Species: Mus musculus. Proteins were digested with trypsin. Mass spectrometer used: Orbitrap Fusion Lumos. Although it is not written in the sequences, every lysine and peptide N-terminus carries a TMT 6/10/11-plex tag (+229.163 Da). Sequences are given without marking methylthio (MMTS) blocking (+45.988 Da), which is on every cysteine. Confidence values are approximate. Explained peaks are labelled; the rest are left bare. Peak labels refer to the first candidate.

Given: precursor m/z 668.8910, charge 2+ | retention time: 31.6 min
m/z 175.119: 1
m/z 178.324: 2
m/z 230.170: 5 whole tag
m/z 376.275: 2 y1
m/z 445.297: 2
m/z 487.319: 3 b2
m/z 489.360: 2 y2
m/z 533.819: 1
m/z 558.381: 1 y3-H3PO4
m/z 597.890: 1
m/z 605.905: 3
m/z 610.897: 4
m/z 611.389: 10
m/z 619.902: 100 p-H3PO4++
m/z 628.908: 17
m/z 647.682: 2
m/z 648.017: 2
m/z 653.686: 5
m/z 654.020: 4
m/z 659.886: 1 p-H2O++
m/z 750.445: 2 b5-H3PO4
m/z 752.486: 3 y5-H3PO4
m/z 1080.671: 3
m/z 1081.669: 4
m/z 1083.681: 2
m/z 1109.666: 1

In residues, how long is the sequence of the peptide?
Peptide length = 7 residues.

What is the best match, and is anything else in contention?
TRPPS[+79.9663]LK - 0.98